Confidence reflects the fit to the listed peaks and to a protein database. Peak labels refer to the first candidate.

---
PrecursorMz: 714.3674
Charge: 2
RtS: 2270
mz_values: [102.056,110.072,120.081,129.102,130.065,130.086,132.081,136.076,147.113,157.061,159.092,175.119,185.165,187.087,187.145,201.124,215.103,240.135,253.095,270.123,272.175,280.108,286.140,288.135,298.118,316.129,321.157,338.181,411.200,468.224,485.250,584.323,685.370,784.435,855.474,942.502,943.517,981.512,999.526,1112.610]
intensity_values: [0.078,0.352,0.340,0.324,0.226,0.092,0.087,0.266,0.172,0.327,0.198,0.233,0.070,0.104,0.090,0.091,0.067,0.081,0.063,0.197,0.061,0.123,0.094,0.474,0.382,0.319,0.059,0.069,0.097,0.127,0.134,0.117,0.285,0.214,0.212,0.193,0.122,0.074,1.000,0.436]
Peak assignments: y1 +R at 175.119; y2 +Y at 338.181; y3 +F at 485.250; y4 +V at 584.323; y5 +T at 685.370; y6 +V at 784.435; y7 +A at 855.474; y8 +S at 942.502; y9 +G at 999.526; y10 +I at 1112.610; b2 +EW at 316.129; y2-NH3 at 321.157; y9-H2O at 981.512; b2-H2O at 298.118; b3-H2O at 411.200; b4-H2O at 468.224; a1 at 102.056; a2 at 288.135; int VT at 201.124; immonium F at 120.081; immonium Y at 136.076; immonium W at 159.092
Peptide: EWIGSAVTVFYR
Est. probability: 99%
Modified residues: none
Backbone bonds with an ion: 10 of 11
Protein: Uncharacterized protein (M513_04300, A0A085NQJ2)
Protein's organism: Trichuris suis
Neutral mass: 1426.720 Da
Residues whose order the peaks leave open: E1-W2

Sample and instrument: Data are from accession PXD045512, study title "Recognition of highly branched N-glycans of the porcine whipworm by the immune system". Sample from Trichuris suis. Protease used: trypsin. Which instrument? Q Exactive.